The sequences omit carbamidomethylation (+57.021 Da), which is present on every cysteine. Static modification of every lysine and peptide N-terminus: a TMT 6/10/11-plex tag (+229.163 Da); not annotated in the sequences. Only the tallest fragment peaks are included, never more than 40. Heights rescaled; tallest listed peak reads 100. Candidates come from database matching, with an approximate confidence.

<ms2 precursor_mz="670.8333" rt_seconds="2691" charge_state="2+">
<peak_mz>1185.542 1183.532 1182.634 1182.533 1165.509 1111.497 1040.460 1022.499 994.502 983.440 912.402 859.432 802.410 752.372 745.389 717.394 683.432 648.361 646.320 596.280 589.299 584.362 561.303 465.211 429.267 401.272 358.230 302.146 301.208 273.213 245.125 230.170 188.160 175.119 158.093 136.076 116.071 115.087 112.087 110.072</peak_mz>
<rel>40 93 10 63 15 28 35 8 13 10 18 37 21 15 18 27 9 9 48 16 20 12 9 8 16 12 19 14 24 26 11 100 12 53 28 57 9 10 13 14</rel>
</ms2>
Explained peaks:
112.087  R-NH3 immonium
136.076  Y immonium
158.093  y1-NH3
175.119  y1
230.170  cleaved tag
245.125  y2-NH3
273.213  a1
301.208  b1
302.146  y3-NH3
358.230  b2
401.272  a3
429.267  b3
465.211  y4-NH3
561.303  a4
589.299  b4
596.280  y6
646.320  b5
717.394  a6
745.389  b6
752.372  y8
802.410  b7
859.432  b8
912.402  y9
983.440  y10
994.502  a9
1022.499  b9
1040.460  y11
Sequence: AGACGVGGYGSR
ID confidence: high
Modifications: only the fixed ones | Monoisotopic mass: 1339.6506 Da | Precursor mass error: +1.1 ppm | Bonds covered: 10 of 11 | Protein match: Keratin, type II cytoskeletal 5 (KRT5, P13647) | Position in protein: 52-63 | Observed mass: 1339.652 Da | Residues the ladder does not order: G10-S11

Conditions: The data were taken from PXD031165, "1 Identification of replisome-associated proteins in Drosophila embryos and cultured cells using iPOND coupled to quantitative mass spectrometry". Taxonomy: Drosophila melanogaster. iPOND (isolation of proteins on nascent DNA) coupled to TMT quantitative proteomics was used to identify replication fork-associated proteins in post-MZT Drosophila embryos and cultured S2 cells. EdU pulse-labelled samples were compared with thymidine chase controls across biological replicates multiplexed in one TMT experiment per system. Experimental condition: extract: iPOND streptavidin pull-down of EdU-labelled nascent chromatin; multiplexed conditions: EdU pulse and thymidine chase replicates. Protease used: trypsin. Acquired with HCD fragmentation.